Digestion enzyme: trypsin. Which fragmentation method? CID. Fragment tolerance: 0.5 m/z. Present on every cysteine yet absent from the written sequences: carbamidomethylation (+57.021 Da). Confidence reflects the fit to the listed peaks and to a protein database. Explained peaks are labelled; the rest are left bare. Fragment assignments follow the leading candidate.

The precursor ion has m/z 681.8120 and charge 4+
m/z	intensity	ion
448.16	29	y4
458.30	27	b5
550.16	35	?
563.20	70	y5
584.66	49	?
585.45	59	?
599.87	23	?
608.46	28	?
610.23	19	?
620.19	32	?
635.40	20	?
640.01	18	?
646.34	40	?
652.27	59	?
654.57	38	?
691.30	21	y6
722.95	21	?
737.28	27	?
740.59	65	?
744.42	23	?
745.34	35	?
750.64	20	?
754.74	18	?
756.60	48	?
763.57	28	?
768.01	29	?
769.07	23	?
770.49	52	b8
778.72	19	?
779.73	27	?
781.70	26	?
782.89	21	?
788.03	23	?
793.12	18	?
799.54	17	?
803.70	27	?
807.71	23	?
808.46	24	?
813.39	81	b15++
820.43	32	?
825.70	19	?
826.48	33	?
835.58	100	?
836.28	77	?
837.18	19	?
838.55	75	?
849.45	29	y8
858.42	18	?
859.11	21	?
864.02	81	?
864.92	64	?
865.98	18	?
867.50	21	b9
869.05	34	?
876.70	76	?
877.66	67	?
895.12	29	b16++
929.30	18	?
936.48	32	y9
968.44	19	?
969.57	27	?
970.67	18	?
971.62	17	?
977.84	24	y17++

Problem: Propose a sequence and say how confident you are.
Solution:
1) STGVLPTNPEESWQVYSSAQDSEGR: very high, 99%

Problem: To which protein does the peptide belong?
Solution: Noelin (Olfm1, O88998, Mus musculus), residues 48 to 72 (other genes whose proteins hold it: 1).

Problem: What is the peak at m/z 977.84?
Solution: The peak at m/z 977.84 is the ion y17++, which here means the last 17 residues (PEESWQVYSSAQDSEGR), charge 2+.

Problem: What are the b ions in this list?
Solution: b5, b8, b9, b15 and b16.